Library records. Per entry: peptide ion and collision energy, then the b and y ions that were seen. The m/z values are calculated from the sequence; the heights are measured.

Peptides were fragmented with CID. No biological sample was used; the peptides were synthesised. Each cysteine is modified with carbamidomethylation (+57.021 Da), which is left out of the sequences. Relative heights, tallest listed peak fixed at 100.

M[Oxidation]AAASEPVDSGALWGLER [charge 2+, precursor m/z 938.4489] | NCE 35
290.117 3 b3+
304.162 1 y2+
361.154 5 b4+
417.246 4 y3+
448.186 3 b5+
474.267 23 y4+
577.229 17 b6+
650.338 2 y12++
660.346 20 y5+
674.281 1 b7+
714.859 1 y13++
758.376 1 y14++
773.350 16 b8+
773.430 16 y6+
793.894 1 y15++
829.413 6 y16++
844.468 3 y7+
888.377 8 b9+
901.489 11 y8+
975.409 2 b10+
988.521 13 y9+
1032.430 1 b11+
1103.467 19 b12+
1103.548 19 y10+
1202.616 2 y11+
1216.551 8 b13+
1299.669 100 y12+
1402.631 13 b14+
1428.712 12 y13+
1459.652 1 b15+
1515.744 17 y14+
1572.736 2 b16+
1586.781 9 y15+
1657.818 2 y16+
1701.779 3 b17+

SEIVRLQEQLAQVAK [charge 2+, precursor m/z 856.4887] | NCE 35
317.218 16 y3+
330.166 7 b3+
379.232 1 y7++
413.743 1 b7++
429.234 5 b4+
445.277 13 y4+
478.264 3 b8++
516.314 22 y5+
542.293 33 b9++
564.325 1 y10++
585.336 50 b5+
598.835 51 b10++
629.398 14 y6+
634.354 47 b11++
642.375 9 y11++
691.909 9 y12++
698.383 50 b12++
698.420 50 b6+
748.451 100 y13++
757.457 27 y7+
783.436 8 b14++
826.478 53 b7+
886.499 17 y8+
955.521 73 b8+
1014.558 12 y9+
1083.579 70 b9+
1127.642 20 y10+
1196.663 61 b10+
1267.700 100 b11+
1283.743 5 y11+
1382.811 2 y12+
1395.759 71 b12+
1494.828 63 b13+
1495.896 39 y13+
1565.865 38 b14+

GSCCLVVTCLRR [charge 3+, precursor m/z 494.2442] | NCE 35
145.061 1 b2+
166.114 1 y2++
175.119 1 y1+
302.671 1 y4++
305.091 2 b3+
331.220 1 y2+
353.195 5 y5++
402.729 9 y6++
444.304 1 y3+
452.263 13 y7++
465.122 3 b4+
508.805 19 y8++
578.206 1 b5+
588.821 69 y9++
604.335 1 y4+
653.807 1 b11++
668.836 100 y10++
677.275 1 b6+
705.382 1 y5+
712.352 1 y11++
776.343 1 b7+
804.451 1 y6+
877.391 1 b8+
903.519 1 y7+

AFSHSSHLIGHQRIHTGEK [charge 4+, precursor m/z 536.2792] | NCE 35
167.092 1 y3++
191.099 18 y5+++
219.113 10 b2+
222.106 1 b4++
252.114 1 b7+++
276.155 1 y2+
280.828 4 y7+++
286.145 1 y5++
306.145 4 b3+
309.138 1 b6++
333.177 2 y3+
346.510 1 b10+++
377.667 21 b7++
388.207 3 y10+++
392.197 1 b11+++
420.738 18 y7++
425.902 5 y11+++
434.209 36 b8++
434.225 36 y4+
443.204 3 b4+
463.597 30 y12+++
484.767 5 y8++
486.916 5 b13+++
490.751 13 b9++
509.283 17 y13+++
519.262 30 b10++
524.611 14 b14+++
530.236 9 b5+
553.297 7 y9++
570.297 4 b15+++
571.283 4 y5+
581.807 61 y10++
587.791 5 b11++
612.991 55 y16+++
617.268 5 b6+
622.987 4 b17+++
638.349 80 y11++
642.001 100 y17+++
651.821 2 b12++
666.001 14 b18+++
684.367 2 y6+
691.024 25 y18+++
694.891 39 y12++
754.327 13 b7+
763.421 3 y13++
786.413 3 b14++
806.937 7 y14++
840.469 1 y7+
850.453 23 y15++
854.943 1 b15++
867.411 3 b8+
905.466 1 b16++
918.982 1 y16++
933.977 1 b17++
962.498 1 y17++
968.527 1 y8+
980.495 1 b9+
1037.516 1 b10+
1162.608 1 y10+

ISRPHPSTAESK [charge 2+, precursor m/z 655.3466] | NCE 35
201.123 5 b2+
234.145 13 y2+
357.224 14 b3+
363.187 3 y3+
434.225 8 y4+
438.738 2 b8++
454.277 4 b4+
474.257 5 b9++
477.238 4 y9++
535.272 6 y5+
538.778 35 b10++
555.289 10 y10++
582.294 27 b11++
591.336 100 b5+
598.805 11 y11++
719.357 50 y7+
775.421 2 b7+
876.469 7 b8+
947.506 10 b9+
953.469 41 y9+
1076.548 56 b10+
1109.570 13 y10+
1163.580 7 b11+

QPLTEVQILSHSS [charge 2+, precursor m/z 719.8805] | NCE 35
226.119 2 b2+
322.174 3 y6++
330.141 21 y3+
339.203 4 b3+
386.203 2 y7++
417.173 50 y4+
440.250 3 b4+
500.259 4 y9++
530.257 100 y5+
550.783 9 y10++
569.293 8 b5+
607.325 15 y11++
623.843 21 b11++
643.341 57 y6+
655.851 17 y12++
667.359 28 b12++
668.361 31 b6+
771.400 94 y7+
796.420 5 b7+
870.468 93 y8+
909.504 4 b8+
999.511 34 y9+
1022.588 13 b9+
1100.558 26 y10+
1109.620 4 b10+
1213.642 10 y11+
1246.679 1 b11+
1310.695 1 y12+

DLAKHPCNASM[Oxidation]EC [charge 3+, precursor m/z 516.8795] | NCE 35
179.048 10 y1+
229.118 1 b2+
283.158 1 b5++
300.155 1 b3+
308.091 5 y2+
331.685 1 b6++
411.700 1 b7++
428.250 1 b4+
455.126 2 y3+
468.721 1 b8++
504.240 4 b9++
542.159 1 y4+
547.756 5 b10++
561.194 1 y9++
565.309 2 b5+
613.196 2 y5+
621.274 22 b11++
625.242 1 y10++
660.760 3 y11++
662.362 1 b6+
685.795 100 b12++
717.302 1 y12++
727.239 1 y6+
822.393 1 b7+
887.269 1 y7+
936.436 1 b8+
984.322 1 y8+
1007.473 1 b9+
1094.505 1 b10+
1121.381 1 y9+

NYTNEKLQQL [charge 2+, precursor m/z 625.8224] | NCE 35
260.160 23 y2+
278.114 38 b2+
315.203 1 y5++
379.161 13 b3+
388.219 9 y3+
432.217 1 b7++
436.745 1 y7++
487.269 12 y8++
493.204 4 b4+
496.246 9 b8++
501.303 9 y4+
560.275 76 b9++
568.801 18 y9++
622.247 1 b5+
629.398 8 y5+
750.342 11 b6+
758.441 15 y6+
863.426 29 b7+
872.484 48 y7+
973.531 100 y8+
991.484 92 b8+
1119.543 3 b9+
1136.595 1 y9+

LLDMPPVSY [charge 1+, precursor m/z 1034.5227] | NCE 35
342.202 1 b3+
368.182 1 y3+
465.234 3 y4+
473.243 1 b4+
562.287 100 y5+
570.296 3 b5+
667.348 1 b6+
693.328 9 y6+
766.417 20 b7+
808.355 3 y7+
853.449 32 b8+
921.439 1 y8+

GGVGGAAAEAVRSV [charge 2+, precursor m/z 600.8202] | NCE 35
205.118 8 y2+
214.119 1 b3+
271.140 2 b4+
328.162 4 b5+
361.219 67 y3+
366.206 1 y7++
399.199 12 b6+
437.243 1 y9++
460.288 32 y4+
465.754 1 y10++
470.236 18 b7+
494.265 7 y11++
498.765 100 b12++
531.325 31 y5+
541.273 17 b8+
542.281 65 b13++
543.799 8 y12++
572.309 1 y13++
660.367 43 y6+
670.315 16 b9+
731.405 53 y7+
741.353 22 b10+
802.442 46 y8+
840.421 54 b11+
873.479 9 y9+
930.500 10 y10+
987.522 13 y11+
996.522 30 b12+
1083.554 1 b13+
1086.590 1 y12+

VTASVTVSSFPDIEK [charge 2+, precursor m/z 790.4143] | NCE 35
272.160 1 b3+
276.155 10 y2+
359.193 4 b4+
389.239 5 y3+
418.213 1 y7++
458.261 8 b5+
504.266 7 y4+
511.264 2 y9++
559.309 6 b6+
601.319 82 y5+
611.322 2 y11++
658.377 14 b7+
690.356 7 y13++
740.880 4 y14++
745.409 13 b8+
748.388 56 y6+
832.441 4 b9+
835.420 47 y7+
922.452 100 y8+
979.509 12 b10+
1021.520 26 y9+
1076.562 2 b11+
1122.568 67 y10+
1191.589 4 b12+
1221.636 6 y11+
1304.673 14 b13+
1308.668 5 y12+
1379.705 5 y13+
1433.716 8 b14+
1480.753 1 y14+

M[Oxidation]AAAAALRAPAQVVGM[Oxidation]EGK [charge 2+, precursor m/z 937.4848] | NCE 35
290.117 2 b3+
333.177 11 y3+
361.154 5 b4+
422.229 4 b9++
432.191 6 b5+
480.212 5 y4+
503.228 6 b6+
516.263 3 y10++
537.234 73 y5+
570.303 5 b12++
616.312 31 b7+
619.837 13 b13++
629.832 4 y12++
636.302 44 y6+
669.372 9 b14++
686.374 5 y13++
697.882 13 b15++
721.893 14 y14++
735.371 29 y7+
757.411 17 y15++
771.400 7 b16++
772.413 59 b8+
792.930 19 y16++
828.448 34 y17++
843.451 69 b9+
863.429 40 y8+
864.432 31 b18++
940.503 1 b10+
1011.540 19 b11+
1031.519 56 y10+
1102.556 48 y11+
1139.599 36 b12+
1238.667 65 b13+
1258.657 34 y12+
1337.736 100 b14+
1371.741 14 y13+
1394.757 22 b15+
1442.778 9 y14+
1513.816 8 y15+
1541.793 16 b16+
1584.853 3 y16+
1655.890 2 y17+
1670.835 16 b17+
1726.927 1 y18+
1727.857 5 b18+

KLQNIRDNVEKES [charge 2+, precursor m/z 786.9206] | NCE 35
235.092 1 y2+
242.186 1 b2+
353.174 1 y6++
363.187 9 y3+
370.245 2 b3+
377.240 1 b6++
434.754 1 b7++
484.288 1 b4+
488.738 1 y8++
491.775 1 b8++
492.230 6 y4+
541.309 3 b9++
545.280 1 y9++
591.298 3 y5+
597.372 7 b5+
602.302 1 y10++
605.831 25 b10++
666.331 8 y11++
669.878 76 b11++
705.341 15 y6+
722.873 22 y12++
734.399 100 b12++
753.473 5 b6+
820.368 3 y7+
868.500 27 b7+
976.469 7 y8+
982.543 4 b8+
1081.611 15 b9+
1089.553 2 y9+
1203.596 5 y10+
1210.654 24 b10+
1331.655 3 y11+
1338.749 1 b11+
1444.739 2 y12+

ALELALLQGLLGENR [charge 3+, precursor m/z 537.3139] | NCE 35
175.119 1 y1+
185.128 4 b2+
238.117 1 y4++
289.162 3 y2+
294.659 9 y5++
314.171 3 b3+
351.201 2 y6++
379.711 5 y7++
418.204 12 y3+
427.255 6 b4+
443.741 12 y8++
475.226 100 y4+
498.292 19 b5+
500.283 32 y9++
556.825 11 y10++
588.310 28 y5+
592.343 9 y11++
611.376 25 b6+
648.885 11 y12++
701.394 2 y6+
713.407 26 y13++
724.460 9 b7+
758.416 7 y7+
769.949 1 y14++
852.519 4 b8+
886.474 1 y8+
909.540 11 b9+
999.558 1 y9+
1022.624 26 b10+
1112.642 1 y10+
1135.708 1 b11+
1192.730 1 b12+